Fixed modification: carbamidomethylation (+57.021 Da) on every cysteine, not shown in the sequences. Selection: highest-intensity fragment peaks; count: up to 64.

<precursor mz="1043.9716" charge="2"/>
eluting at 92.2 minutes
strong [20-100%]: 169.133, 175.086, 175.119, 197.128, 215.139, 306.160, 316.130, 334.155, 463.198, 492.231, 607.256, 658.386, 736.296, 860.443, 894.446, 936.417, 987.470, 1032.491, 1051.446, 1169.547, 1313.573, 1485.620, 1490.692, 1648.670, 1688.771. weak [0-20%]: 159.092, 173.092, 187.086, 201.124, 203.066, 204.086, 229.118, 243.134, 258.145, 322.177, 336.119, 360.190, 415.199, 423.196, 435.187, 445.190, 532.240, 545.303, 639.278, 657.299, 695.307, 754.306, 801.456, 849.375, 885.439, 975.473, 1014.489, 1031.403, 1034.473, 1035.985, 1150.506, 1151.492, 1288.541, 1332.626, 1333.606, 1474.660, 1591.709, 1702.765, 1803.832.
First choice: ELPVYGDYVDSLEDSEEK
Confidence: very strong
Theoretical neutral mass: 2085.9266 Da
Precursor error: +1.0 ppm
Share of listed intensity explained: 27%
Cleavages seen: 11 of 17
Neutral mass: 2085.929 Da
Residues whose order the peaks leave open: E1-L2, P3-V4, G6-D7, S15-K18
Annotated peaks:
215.139 → a2
243.134 → b2
258.145 → y2-H2O
322.177 → b3-H2O
336.119 → internal-YGD
360.190 → internal-PVY
435.187 → internal-VYGD
445.190 → internal-DSLE
492.231 → y4
532.240 → internal-PVYGD
607.256 → y5
657.299 → y11++
695.307 → internal-PVYGDY
736.296 → y6
849.375 → y7
936.417 → y8
1051.446 → y9
1150.506 → y10
1313.573 → y11
1333.606 → b12-H2O
1485.620 → y13
1648.670 → y14

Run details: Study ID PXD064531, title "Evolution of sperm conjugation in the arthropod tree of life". Conditions of this sample: organism: Cuerna striata; material: spermatostyles (pooled from several males); extract: SDS-PAGE gel slice, in-gel tryptic digest; fraction: gel slice 3. Digested with trypsin. Mass spectrometer: Orbitrap Fusion Lumos.